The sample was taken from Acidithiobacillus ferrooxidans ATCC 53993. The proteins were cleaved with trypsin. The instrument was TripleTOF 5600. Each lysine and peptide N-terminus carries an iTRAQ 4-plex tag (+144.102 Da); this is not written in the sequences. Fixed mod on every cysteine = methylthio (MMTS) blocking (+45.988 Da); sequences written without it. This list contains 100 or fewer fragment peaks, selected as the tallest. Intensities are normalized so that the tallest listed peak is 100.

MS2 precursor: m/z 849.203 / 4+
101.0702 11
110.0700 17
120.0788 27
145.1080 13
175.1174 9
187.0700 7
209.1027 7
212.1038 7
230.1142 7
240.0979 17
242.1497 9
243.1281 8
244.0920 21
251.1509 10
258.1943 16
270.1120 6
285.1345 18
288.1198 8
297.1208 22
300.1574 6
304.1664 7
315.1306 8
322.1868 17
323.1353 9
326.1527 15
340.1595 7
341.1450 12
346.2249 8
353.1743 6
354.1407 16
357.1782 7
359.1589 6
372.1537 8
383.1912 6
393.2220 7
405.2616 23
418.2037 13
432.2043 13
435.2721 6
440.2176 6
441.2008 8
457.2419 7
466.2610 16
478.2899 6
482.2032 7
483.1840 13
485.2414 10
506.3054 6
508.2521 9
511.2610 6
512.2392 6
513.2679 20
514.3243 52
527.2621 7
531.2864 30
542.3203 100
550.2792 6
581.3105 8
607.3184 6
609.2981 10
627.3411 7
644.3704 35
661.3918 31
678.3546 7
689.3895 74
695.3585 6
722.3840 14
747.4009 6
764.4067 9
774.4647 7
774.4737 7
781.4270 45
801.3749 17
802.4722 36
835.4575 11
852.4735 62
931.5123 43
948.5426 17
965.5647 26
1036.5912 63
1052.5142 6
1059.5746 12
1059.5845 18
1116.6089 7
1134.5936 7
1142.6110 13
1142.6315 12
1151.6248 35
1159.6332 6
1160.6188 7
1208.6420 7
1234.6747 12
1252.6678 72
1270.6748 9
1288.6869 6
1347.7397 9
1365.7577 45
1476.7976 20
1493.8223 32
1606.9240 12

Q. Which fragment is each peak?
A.
175.1174 → y1 +R
304.1664 → y2 +E
418.2037 → y3 +N
531.2864 → y4 +L
644.3704 → y5 +L
781.4270 → y6 +H
852.4735 → y7 +A
965.5647 → y8 +I
1036.5912 → y9 +A
1151.6248 → y10 +D
1252.6678 → y11 +T
1365.7577 → y12 +L
1493.8223 → y13 +Q
747.4009 → y13^2
258.1943 → b1 +I
405.2616 → b2 +F
542.3203 → b3 +H
689.3895 → b4 +F
802.4722 → b5 +L
931.5123 → b6 +E
466.2610 → b6^2
1059.5746 → b7 +Q
1160.6188 → b8 +T
1288.6869 → b9 +Q
513.2679 → y4-H2O
627.3411 → y5-NH3
764.4067 → y6-NH3
835.4575 → y7-NH3
948.5426 → y8-NH3
1134.5936 → y10-NH3
1234.6747 → y11-H2O
1347.7397 → y12-H2O
1476.7976 → y13-NH3
1142.6110 → b8-H2O
1270.6748 → b9-H2O
514.3243 → a3
661.3918 → a4
774.4737 → a5
187.0700 → internal GE
209.1027 → internal AH
212.1038 → internal QT-H2O
230.1142 → internal QT
242.1497 → internal IQ
244.0920 → internal NE
251.1509 → internal HL
285.1345 → internal FH
288.1198 → internal TDA
300.1574 → internal GEI
315.1306 → internal AGGE
322.1868 → internal IAH
341.1450 → internal EQT-H2O
357.1782 → internal LNE
359.1589 → internal EQT
393.2220 → internal AIAH
432.2043 → internal FHF
435.2721 → internal IAHL
527.2621 → internal HFLE
101.0702 → imm(Q)
110.0700 → imm(H)
120.0788 → imm(F)
145.1080 → intact tag

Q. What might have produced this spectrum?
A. {"IFHFLEQTQQGAGGEIQLTDAIAHLLNER": "99%"}

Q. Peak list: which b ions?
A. b1, b2, b3, b4, b5, b6, b7, b8 and b9.

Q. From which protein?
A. UTP--glucose-1-phosphate uridylyltransferase (galU, Q5U755), residues 214 to 242.

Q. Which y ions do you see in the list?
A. y1, y2, y3, y4, y5, y6, y7, y8, y9, y10, y11, y12 and y13.

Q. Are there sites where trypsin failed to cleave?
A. None.